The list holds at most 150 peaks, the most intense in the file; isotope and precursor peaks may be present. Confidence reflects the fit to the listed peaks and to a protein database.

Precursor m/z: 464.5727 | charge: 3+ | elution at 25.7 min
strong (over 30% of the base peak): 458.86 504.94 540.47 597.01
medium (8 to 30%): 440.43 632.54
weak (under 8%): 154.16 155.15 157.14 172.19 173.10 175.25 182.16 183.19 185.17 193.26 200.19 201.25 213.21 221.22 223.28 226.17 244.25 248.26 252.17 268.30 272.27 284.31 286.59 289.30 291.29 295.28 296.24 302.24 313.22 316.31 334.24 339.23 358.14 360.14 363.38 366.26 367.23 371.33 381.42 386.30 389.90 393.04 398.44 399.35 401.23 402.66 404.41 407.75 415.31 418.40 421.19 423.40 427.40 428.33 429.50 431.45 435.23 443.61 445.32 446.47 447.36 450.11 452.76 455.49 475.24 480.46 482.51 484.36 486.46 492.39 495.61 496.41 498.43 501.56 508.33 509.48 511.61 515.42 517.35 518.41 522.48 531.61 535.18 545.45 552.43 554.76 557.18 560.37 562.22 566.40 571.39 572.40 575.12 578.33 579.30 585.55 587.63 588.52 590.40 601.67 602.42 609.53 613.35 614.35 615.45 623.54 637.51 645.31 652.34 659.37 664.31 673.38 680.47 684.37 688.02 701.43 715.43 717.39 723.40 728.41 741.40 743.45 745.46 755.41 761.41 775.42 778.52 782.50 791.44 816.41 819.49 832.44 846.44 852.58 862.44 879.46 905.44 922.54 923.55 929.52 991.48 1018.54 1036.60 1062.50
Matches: {"QAIAETFADRNR": "high"}
Formula: C58H94N20O20 | Theoretical neutral mass: 1390.6953 Da | Precursor mass error: +0.7 ppm | Bond coverage: 8 of 11 | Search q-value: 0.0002 | Observed mass: 1390.696 Da
Annotation: 445.32 (y3 +RNR), 223.28 (y3^2), 389.90 (y6^2 +FAD), 440.43 (y7^2 +T), 504.94 (y8^2 +E), 540.47 (y9^2 +A), 597.01 (y10^2 +I), 632.54 (y11^2 +A), 200.19 (b2 +QA), 761.41 (b7), 862.44 (y7-17), 1062.50 (y9-17), 182.16 (b2-18), 296.24 (b3-17), 407.75 (b8-18^2), 172.19 (a2), 458.86 (precursor-18^3), 446.47 (y3+i)

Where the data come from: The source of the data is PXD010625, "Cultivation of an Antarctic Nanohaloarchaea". The sample: run type: fraction series; organism: Candidatus Nanohaloarchaeum antarcticus with Halorubrum lacusprofundi (enrichment co-culture); material: cells (whole cell protein extract); extract: SDS-PAGE gel slice, in-gel trypsin digest; fraction: gel slice below 52 kDa. Protease for the digest: trypsin. The experiment used Orbitrap Fusion Lumos as its mass spectrometer. The fragment scans are low resolution (about ±0.5 m/z).